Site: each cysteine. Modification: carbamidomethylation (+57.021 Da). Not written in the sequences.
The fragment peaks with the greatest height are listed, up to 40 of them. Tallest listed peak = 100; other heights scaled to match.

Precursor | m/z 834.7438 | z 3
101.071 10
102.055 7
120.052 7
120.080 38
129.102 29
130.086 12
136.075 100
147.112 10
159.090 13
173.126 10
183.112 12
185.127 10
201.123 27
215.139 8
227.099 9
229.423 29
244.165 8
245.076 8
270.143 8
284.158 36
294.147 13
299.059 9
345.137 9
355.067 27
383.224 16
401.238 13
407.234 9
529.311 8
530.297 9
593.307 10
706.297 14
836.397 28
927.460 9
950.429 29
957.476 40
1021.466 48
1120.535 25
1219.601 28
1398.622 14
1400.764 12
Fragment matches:
- imm(Y), 136.075
- y8, 1021.466
- y8-CH4SO, 957.476
- imm(F), 120.080
- b3-H2O, 284.158
- y7, 950.429
- y1-H2O, 129.102
- b11, 1219.601
- y6, 836.397
- b2, 201.123
- y9, 1120.535
- b4-H2O, 383.224
- y11, 1398.622
- y2, 294.147
- imm(W), 159.090
- b4, 401.238
- y1-NH3, 130.086
- b2-H2O, 183.112
- a2, 173.126
- y1, 147.112
- imm(Q), 101.071
- y4, 593.307
- y3, 407.234
- internal-SEQ, 345.137
- y4-CH4SO, 529.311
- imm(E), 102.055
Best match: LSTVIFSEQVDYVANNEWLM(ox)K
Confidence: 0.99
Could also be: n/a
Modified residues: oxidation on M20; Elemental formula: C113H172N26O36S; Monoisotopic mass: 2501.2148 Da; Precursor error: -2.1 ppm; Share of listed intensity explained: 78%; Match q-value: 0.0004; Protein: Uncharacterized protein (VC_2499, Q9KP76); Position in protein: 183-203; Observed mass: 2501.210 Da; Order not shown by the fragments: L1-S2, T3-V4, I5-V10, N16-E17

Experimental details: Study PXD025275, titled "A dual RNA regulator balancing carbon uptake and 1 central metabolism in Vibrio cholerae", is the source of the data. The sample material stems from Vibrio cholerae O1 biovar El Tor str. N16961. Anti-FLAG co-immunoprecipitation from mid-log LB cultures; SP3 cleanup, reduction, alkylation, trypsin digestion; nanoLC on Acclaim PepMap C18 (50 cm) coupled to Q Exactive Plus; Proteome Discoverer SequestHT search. Experimental condition: material: cell lysate immunoprecipitate; genotype: wild type with empty vector control; treatment: anti-FLAG pull-down; medium: LB; time: mid-log phase. Digestion: trypsin. Instrument: Q Exactive Plus; fragmentation: HCD.